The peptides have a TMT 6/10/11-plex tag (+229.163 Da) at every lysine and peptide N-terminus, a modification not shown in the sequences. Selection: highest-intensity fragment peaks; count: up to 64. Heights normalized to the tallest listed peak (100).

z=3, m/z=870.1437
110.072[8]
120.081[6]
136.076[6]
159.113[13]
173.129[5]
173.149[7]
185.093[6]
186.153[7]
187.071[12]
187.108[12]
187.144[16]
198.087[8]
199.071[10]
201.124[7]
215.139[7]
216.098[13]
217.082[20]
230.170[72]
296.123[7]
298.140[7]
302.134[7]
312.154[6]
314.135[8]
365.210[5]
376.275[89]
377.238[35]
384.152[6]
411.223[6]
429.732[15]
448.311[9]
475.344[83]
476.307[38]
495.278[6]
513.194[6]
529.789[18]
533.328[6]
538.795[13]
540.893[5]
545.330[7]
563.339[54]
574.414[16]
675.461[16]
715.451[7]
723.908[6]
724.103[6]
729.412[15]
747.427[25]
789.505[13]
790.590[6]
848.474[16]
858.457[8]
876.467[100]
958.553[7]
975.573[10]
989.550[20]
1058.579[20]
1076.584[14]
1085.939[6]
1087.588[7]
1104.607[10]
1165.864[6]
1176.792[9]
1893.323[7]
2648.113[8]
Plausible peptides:
1) FVSPSEISVDTIEGENTVVK 99%
Formula: C110[13C]8H192N24[15N]2O39 | Precursor error: +1.7 ppm | Matched intensity: 81% | Bond coverage: 14 of 19 | Protein: Dihydrolipoyl dehydrogenase, mitochondrial (LPD, P31023) | Residues: 151-170 | Protein's organism: Pisum sativum | Measured neutral mass: 2607.409 Da | Order not fixed by the main ion series: P4-S5, V9-I12, G14-E15
Peak labels:
ion	m/z
imm F	120.081
int VS-CO	159.113
int IS-CO	173.129
int SP	185.093
int EG	187.071
int VS	187.108
int TI-CO	187.144
int NT-H2O	198.087
int SE-H2O	199.071
int IS	201.124
int TI	215.139
int NT	216.098
int SE	217.082
tag ion	230.170
int PSE-H2O	296.123
int SVD	302.134
int PSE	314.135
y1+	376.275
b1+	377.238
a2+	448.311
y2+	475.344
b2+	476.307
b3-H2O+	545.330
b3+	563.339
y3+	574.414
y4+	675.461
b5-H2O+	729.412
b5+	747.427
y5+	789.505
a6+	848.474
b6-H2O+	858.457
b6+	876.467
y7+	975.573
b7+	989.550
b8-H2O+	1058.579
b8+	1076.584
y8-NH3+	1087.588
y8+	1104.607

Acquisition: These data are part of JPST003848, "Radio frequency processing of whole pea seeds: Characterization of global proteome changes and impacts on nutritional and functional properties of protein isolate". The sample derives from Lathyrus oleraceus subsp. oleraceus. Sample details: material: seed protein isolate. The enzyme used for digestion was trypsin. Setup: Q Exactive, HCD.